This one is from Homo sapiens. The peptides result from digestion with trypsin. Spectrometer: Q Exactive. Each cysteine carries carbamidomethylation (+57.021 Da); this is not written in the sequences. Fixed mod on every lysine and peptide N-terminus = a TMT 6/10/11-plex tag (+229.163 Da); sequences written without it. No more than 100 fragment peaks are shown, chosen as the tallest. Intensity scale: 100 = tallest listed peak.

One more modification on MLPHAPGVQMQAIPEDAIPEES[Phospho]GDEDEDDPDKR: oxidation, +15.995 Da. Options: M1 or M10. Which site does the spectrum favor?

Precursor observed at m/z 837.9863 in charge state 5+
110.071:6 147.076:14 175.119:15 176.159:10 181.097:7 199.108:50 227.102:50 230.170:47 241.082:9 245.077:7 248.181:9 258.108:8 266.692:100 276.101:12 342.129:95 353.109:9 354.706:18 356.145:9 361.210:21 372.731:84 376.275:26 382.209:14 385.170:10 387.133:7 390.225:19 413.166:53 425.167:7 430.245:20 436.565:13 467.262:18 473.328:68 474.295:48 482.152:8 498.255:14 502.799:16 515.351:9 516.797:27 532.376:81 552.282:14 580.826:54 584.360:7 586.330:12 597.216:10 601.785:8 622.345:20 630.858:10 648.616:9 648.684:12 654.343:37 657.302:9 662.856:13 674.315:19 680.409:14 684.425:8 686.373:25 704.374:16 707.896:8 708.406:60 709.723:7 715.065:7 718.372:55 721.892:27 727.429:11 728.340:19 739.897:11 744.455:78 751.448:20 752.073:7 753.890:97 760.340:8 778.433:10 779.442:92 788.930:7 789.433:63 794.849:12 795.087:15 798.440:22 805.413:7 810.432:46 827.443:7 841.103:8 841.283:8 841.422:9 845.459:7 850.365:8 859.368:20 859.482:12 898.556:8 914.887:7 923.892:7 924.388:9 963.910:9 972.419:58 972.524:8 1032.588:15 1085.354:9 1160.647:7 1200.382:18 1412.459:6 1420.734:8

The modified site is M10, giving MLPHAPGVQM[Oxidation]QAIPEDAIPEES[Phospho]GDEDEDDPDKR. ion(s): b(9)^2 at 580.826, b(4) at 708.406 and b(5) at 779.442 | fits: M10 | does not fit: M1.

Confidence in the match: 99%
Assignments:
y(1)	175.119
y(2)	532.376
y(2)^2	266.692
y(4)	744.455
y(4)^2	372.731
y(5)	859.482
y(5)^2	430.245
y(7)^2	552.282
y(9)^2	674.315
y(11)^2	760.340
b(1)	361.210
b(2)	474.295
b(4)	708.406
b(4)^2	354.706
b(5)	779.442
b(5)^2	390.225
b(7)^2	467.262
b(8)	1032.588
b(8)^2	516.797
b(9)	1160.647
b(9)^2	580.826
b(10)^2	654.343
b(11)^2	718.372
b(12)^2	753.890
b(13)^2	810.432
y(2)-17	515.351
y(4)-17	727.429
y(12)-98^2	794.849
y(13)-98^2	859.368
y(14)-98^2	923.892
y(15)-98^2	972.419
a(4)	680.409
a(5)	751.448
internal-PE-28	199.108
internal-PE	227.102
internal-ED	245.077
internal-QM[Oxidation]	276.101
internal-PED	342.129
internal-PEE	356.145
internal-PGVQ	382.209
internal-PEDA	413.166
internal-PGVQM[Oxidation]Q	657.302
immonium H	110.071
intact tag	230.170
y(14)-98^2 iso1	924.388